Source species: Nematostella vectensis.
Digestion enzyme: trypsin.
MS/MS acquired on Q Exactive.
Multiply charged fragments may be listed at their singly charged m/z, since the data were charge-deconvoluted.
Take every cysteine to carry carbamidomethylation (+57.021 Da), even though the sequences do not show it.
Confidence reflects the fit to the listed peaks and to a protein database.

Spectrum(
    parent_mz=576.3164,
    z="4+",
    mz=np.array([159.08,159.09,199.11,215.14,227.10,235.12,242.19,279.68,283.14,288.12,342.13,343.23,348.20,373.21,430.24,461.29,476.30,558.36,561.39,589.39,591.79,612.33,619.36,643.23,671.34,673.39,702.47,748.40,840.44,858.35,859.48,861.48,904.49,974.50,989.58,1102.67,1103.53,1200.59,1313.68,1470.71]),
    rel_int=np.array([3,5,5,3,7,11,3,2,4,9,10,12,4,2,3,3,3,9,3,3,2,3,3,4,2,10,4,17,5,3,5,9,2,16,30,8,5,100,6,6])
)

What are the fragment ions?
159.08 [internal-SA] | 159.09 [imm. W] | 199.11 [internal-PE-CO] | 227.10 [internal-PE] | 235.12 [internal-PH] | 242.19 [b2] | 279.68 [y5++] | 288.12 [internal-SAE] | 342.13 [internal-PED] | 343.23 [y3] | 348.20 [internal-PHL] | 430.24 [y7++] | 461.29 [internal-PHLL] | 476.30 [b4] | 558.36 [y5] | 561.39 [a5] | 589.39 [b5] | 591.79 [y10-H2O++] | 619.36 [internal-PHLLSA] | 673.39 [y6] | 702.47 [b6] | 974.50 [y8] | 989.58 [b9] | 1102.67 [b10] | 1103.53 [y9] | 1200.59 [y10] | 1313.68 [y11]

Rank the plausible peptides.
LKPHLLSAEIPEDWDSKPVK
Estimated confidence: 99%
Also possible: none

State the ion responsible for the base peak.
Peak at m/z 1200.59, assigned y10: the last 10 residues (PEDWDSKPVK), charge 1+.

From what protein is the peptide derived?
Protein disulfide-isomerase (NEMVEDRAFT_v1g118540, A7SHH5), residues 348 to 367.